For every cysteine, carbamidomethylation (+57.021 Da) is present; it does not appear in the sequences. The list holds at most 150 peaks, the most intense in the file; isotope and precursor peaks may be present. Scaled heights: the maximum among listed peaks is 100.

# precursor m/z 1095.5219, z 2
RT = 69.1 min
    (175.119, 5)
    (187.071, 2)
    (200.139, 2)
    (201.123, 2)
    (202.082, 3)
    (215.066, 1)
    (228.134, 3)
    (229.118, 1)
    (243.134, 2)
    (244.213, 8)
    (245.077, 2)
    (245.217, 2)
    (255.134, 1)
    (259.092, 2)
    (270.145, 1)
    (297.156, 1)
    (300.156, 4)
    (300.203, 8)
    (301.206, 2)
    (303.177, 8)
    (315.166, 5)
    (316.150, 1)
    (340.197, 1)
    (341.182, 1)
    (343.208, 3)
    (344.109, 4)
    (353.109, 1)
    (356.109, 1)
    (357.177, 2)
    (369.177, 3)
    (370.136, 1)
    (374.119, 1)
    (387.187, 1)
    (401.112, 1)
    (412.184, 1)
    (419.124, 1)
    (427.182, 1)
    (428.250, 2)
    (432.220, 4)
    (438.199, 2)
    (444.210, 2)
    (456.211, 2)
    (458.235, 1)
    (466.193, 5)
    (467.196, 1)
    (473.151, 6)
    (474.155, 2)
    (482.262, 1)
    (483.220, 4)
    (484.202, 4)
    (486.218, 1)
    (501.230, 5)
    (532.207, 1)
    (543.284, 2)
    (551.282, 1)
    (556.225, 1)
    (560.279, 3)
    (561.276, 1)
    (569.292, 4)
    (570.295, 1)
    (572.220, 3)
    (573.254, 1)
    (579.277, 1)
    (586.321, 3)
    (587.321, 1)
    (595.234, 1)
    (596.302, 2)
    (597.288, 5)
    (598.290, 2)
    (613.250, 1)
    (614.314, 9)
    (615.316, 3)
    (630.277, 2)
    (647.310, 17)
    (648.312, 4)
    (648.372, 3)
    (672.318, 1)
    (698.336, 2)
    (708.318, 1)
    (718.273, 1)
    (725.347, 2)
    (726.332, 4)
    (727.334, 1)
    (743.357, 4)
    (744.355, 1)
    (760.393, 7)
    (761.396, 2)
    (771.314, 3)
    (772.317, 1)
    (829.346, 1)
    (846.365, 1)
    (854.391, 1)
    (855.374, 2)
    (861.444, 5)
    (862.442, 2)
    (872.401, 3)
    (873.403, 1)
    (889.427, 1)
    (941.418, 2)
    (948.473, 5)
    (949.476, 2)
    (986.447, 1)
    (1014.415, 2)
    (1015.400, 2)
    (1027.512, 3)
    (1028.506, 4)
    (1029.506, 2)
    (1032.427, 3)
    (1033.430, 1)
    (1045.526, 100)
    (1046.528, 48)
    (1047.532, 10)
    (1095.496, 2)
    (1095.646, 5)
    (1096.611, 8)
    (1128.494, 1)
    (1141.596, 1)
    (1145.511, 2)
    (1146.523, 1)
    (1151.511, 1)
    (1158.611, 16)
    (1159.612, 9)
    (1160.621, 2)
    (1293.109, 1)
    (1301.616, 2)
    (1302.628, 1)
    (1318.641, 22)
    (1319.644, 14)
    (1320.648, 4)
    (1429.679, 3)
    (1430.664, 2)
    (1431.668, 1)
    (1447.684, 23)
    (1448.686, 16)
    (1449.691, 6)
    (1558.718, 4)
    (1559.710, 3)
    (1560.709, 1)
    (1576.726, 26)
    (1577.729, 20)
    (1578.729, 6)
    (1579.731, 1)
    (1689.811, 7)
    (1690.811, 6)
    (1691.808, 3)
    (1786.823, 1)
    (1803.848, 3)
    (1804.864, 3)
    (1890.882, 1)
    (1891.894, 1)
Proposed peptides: {"ADLSNLEECLPSTLSQEQR": "firm, 99%"}
Calculated mass: 2189.0270 Da
Precursor error: +1.0 ppm
Share of listed intensity explained: 83%
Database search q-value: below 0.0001
From protein: Malic enzyme, putative (EHI_044970, A0A8U0WNY6)
Taxon: Entamoeba histolytica
Measured neutral mass: 2189.029 Da
Order not shown by the fragments: A1-D2
What each peak is: 175.119 (y1), 303.177 (y2), 432.220 (y3), 560.279 (y4), 647.310 (y5), 760.393 (y6), 861.444 (y7), 948.473 (y8), 1045.526 (y9), 1158.611 (y10), 1318.641 (y11), 1447.684 (y12), 1576.726 (y13), 1689.811 (y14), 1803.848 (y15), 1890.882 (y16), 187.071 (b2), 300.156 (b3), 387.187 (b4), 501.230 (b5), 614.314 (b6), 743.357 (b7), 872.401 (b8), 1032.427 (b9), 1145.511 (b10), 630.277 (y5-NH3), 1027.512 (y9-H2O), 1028.506 (y9-NH3), 1301.616 (y11-NH3), 1429.679 (y12-H2O), 1558.718 (y13-H2O), 1786.823 (y15-NH3), 369.177 (b4-H2O), 483.220 (b5-H2O), 484.202 (b5-NH3), 596.302 (b6-H2O), 597.288 (b6-NH3), 725.347 (b7-H2O), 726.332 (b7-NH3), 854.391 (b8-H2O), 855.374 (b8-NH3), 1014.415 (b9-H2O), 1015.400 (b9-NH3), 1128.494 (b10-NH3), 586.321 (a6), 200.139 (NL-CO internal), 201.123 (LS internal), 202.082 (SN internal), 228.134 (NL internal), 229.118 (DL internal), 243.134 (LE internal), 259.092 (EE internal), 297.156 (LSN-H2O internal), 315.166 (LSN internal), 316.150 (DLS internal), 357.177 (NLE internal), 401.112 (EEC-H2O internal), 419.124 (EEC internal), 428.250 (LSNL internal), 444.210 (SNLE internal), 486.218 (NLEE internal), 532.207 (LEEC internal), 587.321 (a6 13C), 598.290 (b6-NH3 13C), 615.316 (b6 13C), 648.312 (y5 13C), 727.334 (b7-NH3 13C), 744.355 (b7 13C), 761.396 (y6 13C), 862.442 (y7 13C), 873.403 (b8 13C), 949.476 (y8 13C), 1029.506 (y9-NH3 13C), 1033.430 (b9 13C), 1046.528 (y9 13C), 1047.532 (y9 13C2), 1146.523 (b10 13C), 1159.612 (y10 13C), 1160.621 (y10 13C2), 1302.628 (y11-NH3 13C), 1319.644 (y11 13C), 1320.648 (y11 13C2), 1448.686 (y12 13C), 1449.691 (y12 13C2), 1559.710 (y13-H2O 13C), 1560.709 (y13-H2O 13C2), 1577.729 (y13 13C), 1578.729 (y13 13C2), 1579.731 (y13 13C3), 1690.811 (y14 13C), 1691.808 (y14 13C2), 1804.864 (y15 13C), 1891.894 (y16 13C)

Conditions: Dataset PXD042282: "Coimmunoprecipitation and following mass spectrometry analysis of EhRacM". The sample originates from Entamoeba histolytica HM-1:IMSS. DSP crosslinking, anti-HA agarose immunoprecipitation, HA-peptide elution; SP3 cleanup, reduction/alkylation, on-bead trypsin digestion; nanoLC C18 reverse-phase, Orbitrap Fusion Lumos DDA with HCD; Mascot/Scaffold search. Recorded for this sample: strain: HM-1:IMSS; material: trophozoites; genotype: empty vector (pEhEx-HA mock); treatment: DSP crosslinking; medium: BIS medium; extract: anti-HA co-immunoprecipitation eluate. Proteolysis: trypsin. Mass spectrometer: Orbitrap Fusion Lumos.